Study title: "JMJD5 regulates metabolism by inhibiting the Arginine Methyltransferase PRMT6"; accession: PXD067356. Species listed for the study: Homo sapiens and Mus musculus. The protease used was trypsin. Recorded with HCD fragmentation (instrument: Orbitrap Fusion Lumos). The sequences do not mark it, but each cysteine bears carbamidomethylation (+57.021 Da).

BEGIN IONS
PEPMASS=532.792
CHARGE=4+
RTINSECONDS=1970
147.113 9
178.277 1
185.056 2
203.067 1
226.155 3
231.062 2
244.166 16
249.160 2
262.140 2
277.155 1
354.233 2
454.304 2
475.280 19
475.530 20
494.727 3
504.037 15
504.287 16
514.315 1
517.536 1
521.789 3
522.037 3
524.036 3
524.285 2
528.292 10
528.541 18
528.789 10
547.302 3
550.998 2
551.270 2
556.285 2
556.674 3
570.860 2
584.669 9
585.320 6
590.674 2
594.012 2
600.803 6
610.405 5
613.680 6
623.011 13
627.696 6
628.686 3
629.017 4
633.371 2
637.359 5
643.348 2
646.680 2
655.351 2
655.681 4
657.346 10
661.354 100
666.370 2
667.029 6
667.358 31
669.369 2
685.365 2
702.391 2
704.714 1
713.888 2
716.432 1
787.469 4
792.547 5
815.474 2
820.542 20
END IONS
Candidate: DDTERTNRLVLIGRNLDK [weak]; DDTERTNRLVLLGRNLDK [weak]
Measured neutral mass: 2127.139 Da
Matched peaks for the leading candidate:
* 147.113 = y1 +K
* 262.140 = y2 +D
* 702.391 = y6
* 815.474 = y7 +I
* 514.315 = y9²⁺ +VL
* 570.860 = y10²⁺ +L
* 556.674 = y14³⁺
* 633.371 = y16³⁺ +TE
* 475.280 = y16⁴⁺
* 504.037 = y17⁴⁺ +D
* 231.062 = b2 +DD
* 494.727 = b8²⁺
* 551.270 = b9²⁺ +L
* 600.803 = b10²⁺ +V
* 657.346 = b11²⁺ +L
* 713.888 = b12²⁺ +I
* 547.302 = b14³⁺ +GR
* 585.320 = b15³⁺ +N
* 623.011 = b16³⁺ +L
* 661.354 = b17³⁺ +D
* 685.365 = y6-NH3
* 203.067 = a2
* 528.292 = p-H2O⁴⁺
* 528.541 = p-NH3⁴⁺
* 475.530 = y16⁴⁺ M+1
* 504.287 = y17⁴⁺ M+1
* 528.789 = p-NH3⁴⁺ M+1